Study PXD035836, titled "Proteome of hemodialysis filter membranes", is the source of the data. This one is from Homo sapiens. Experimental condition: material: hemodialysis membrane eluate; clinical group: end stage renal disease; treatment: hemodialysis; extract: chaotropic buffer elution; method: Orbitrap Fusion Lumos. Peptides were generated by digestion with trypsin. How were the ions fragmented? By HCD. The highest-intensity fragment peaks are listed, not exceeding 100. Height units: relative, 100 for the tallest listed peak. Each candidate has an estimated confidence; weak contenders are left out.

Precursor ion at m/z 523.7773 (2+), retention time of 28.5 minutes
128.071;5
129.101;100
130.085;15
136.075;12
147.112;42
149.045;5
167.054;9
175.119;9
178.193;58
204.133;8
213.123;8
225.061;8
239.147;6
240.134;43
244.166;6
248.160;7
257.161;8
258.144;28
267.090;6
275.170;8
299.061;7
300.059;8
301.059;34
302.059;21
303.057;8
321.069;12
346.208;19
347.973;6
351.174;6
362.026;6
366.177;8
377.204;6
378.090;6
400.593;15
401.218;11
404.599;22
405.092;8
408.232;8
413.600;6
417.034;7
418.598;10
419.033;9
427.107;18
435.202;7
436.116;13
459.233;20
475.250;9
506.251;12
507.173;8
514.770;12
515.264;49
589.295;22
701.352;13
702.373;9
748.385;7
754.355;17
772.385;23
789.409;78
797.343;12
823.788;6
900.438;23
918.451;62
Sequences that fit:
#1 KESLNEAQK (confidence 99%)
Mods: none | Theoretical neutral mass: 1045.5404 Da | Cleavages seen: 8 of 8 | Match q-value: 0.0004 | Species: Homo sapiens
Peak assignments: 129.101 -> y1-H2O | 789.409 -> y7 | 918.451 -> y8 | 515.264 -> precursor-NH3^2 | 240.134 -> b2-H2O | 147.112 -> y1 | 258.144 -> b2 | 772.385 -> b7 | 900.438 -> b8 | 589.295 -> y5 | 346.208 -> y3 | 130.085 -> y1-NH3 | 701.352 -> b6 | 514.770 -> precursor-H2O^2 | 702.373 -> y6 | 475.250 -> y4 | 257.161 -> y2-H2O | 275.170 -> y2 | 351.174 -> b6^2